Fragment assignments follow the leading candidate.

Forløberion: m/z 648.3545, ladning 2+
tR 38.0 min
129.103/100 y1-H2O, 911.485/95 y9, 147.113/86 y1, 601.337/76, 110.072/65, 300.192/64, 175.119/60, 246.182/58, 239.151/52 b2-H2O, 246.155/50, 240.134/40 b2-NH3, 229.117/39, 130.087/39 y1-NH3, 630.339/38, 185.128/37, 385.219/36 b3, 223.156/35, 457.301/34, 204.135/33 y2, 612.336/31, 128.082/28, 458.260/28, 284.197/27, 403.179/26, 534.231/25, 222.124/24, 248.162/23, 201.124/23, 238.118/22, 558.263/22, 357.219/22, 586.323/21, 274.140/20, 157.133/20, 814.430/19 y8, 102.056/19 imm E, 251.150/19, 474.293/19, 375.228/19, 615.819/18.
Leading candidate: QKQPPVDLGEGK
Estimated probability: 0.90
PTMs: none
Formula: C56H94N16O19
Calculated mass: 1294.6881 Da
Precursor error: +4.9 ppm
Intensity explained: 34%
Bond coverage: 4 of 11
Residues whose order the peaks leave open: Q1-Q3, P5-E10

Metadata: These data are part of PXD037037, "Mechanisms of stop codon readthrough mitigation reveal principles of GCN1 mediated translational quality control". The study's record names Caenorhabditis elegans and Homo sapiens. The proteins had been digested by trypsin. Acquisition: HCD on Q Exactive HF.